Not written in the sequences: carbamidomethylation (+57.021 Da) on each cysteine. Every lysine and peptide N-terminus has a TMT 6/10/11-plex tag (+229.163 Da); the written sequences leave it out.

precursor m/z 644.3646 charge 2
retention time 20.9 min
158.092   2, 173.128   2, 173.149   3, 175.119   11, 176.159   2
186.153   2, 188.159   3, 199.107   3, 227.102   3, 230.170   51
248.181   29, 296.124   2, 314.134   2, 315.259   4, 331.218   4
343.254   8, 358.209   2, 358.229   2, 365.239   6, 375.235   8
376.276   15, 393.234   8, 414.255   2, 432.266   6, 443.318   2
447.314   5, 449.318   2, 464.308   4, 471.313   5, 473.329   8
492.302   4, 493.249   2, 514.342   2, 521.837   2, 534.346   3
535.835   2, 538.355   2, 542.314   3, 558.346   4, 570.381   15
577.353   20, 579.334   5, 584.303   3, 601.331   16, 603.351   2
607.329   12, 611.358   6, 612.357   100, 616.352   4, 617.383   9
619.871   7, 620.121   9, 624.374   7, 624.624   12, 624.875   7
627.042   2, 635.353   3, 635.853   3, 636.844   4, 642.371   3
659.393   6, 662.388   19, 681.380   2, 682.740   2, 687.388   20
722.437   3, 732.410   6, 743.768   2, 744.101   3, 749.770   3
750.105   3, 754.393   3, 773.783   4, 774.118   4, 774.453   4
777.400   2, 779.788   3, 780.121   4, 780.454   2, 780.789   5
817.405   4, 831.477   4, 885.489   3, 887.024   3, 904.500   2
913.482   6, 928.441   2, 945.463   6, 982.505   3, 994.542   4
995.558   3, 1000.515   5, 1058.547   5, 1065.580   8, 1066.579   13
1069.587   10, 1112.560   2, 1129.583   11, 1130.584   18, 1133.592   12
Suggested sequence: LEEEINRR
ID confidence: likely, 65%
Alternative assignments: LQSEPESIR (unlikely, 20%)
Another sequence also explains some of the peaks.
Peak assignments (top candidate):
- whole tag, 230.170
- y5, 687.388
- b3, 601.331
- y1, 175.119
- b1, 343.254
- y7, 945.463
- y2, 331.218
- a1, 315.259
- y4, 558.346
- prec-NH3^2+, 635.853
- prec-H2O^2+, 635.353
- y1-NH3, 158.092
- y7-NH3, 928.441

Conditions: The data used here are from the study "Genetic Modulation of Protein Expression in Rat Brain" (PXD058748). Sample organism: Rattus norvegicus. Conditions of this sample: material: whole brain. Proteolysis was carried out with trypsin. Fragmentation by HCD; spectra measured on Orbitrap Fusion.